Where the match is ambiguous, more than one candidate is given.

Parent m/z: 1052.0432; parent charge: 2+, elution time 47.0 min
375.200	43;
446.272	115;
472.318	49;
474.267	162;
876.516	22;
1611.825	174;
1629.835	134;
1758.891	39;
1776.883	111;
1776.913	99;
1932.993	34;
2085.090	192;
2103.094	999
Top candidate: GLGVFPSPDEEVYQLALLR (90%)
Molecular formula: C97H151N23O29
Bonds covered: 5 of 18
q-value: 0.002
Fragment matches:
ion	m/z
a5	446.27
y4	472.32
b5	474.27
y7	876.52
y14-H2O	1611.83
y14	1629.84
y15-H2O	1758.89
y15	1776.91
y17	1932.99
prec	2103.09

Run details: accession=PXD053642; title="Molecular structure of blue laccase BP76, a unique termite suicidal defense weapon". Organism(s): Neocapritermes taracua. Experimental condition: material: purified blue laccase BP76 protein; extract: LysC and trypsin digest. For digestion, trypsin was used. Analysis was carried out on timsTOF SCP.